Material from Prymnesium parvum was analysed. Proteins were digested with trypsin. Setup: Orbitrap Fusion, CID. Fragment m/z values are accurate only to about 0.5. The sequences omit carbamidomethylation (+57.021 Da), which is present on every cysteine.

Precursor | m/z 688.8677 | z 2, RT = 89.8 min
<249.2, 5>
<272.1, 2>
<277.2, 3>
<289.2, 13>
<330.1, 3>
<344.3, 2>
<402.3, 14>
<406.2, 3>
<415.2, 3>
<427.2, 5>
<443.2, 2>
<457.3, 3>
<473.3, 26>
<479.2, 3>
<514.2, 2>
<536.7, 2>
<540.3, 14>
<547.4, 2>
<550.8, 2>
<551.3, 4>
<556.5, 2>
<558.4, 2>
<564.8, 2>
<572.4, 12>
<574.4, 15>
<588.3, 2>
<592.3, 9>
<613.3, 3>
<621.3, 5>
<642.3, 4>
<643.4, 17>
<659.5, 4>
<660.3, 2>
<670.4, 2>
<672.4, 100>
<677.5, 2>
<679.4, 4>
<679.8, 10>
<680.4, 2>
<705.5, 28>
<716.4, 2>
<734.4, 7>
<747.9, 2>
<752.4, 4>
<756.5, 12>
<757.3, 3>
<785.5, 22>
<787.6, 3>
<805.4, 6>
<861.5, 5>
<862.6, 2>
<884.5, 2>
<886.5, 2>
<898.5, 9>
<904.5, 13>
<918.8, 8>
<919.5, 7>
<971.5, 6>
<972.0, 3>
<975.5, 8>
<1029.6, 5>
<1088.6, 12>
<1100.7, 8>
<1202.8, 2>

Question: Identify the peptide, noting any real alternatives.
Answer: FTVMLLPSGNAAR [99%]

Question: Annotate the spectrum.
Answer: 672.4 -> y(7) | 705.5 -> b(6) | 785.5 -> y(8) | 574.4 -> b(5)-H2O | 679.8 -> precursor-H2O^2 | 592.3 -> b(5) | 898.5 -> y(9) | 249.2 -> b(2) | 861.5 -> a(8) | 1029.6 -> y(10) | 479.2 -> b(4) | 330.1 -> b(3)-H2O | 564.8 -> y(11)^2 | 1202.8 -> b(12)

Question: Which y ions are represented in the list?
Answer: y7, y8, y9, y10 and y11.

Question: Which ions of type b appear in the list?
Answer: b2, b4, b5, b6 and b12.

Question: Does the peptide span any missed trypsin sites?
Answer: Missed sites: 0.

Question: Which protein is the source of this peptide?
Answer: Peptidase M24 domain-containing protein (AB1Y20_009655, A0AB34K0Z8), residues 339 to 351.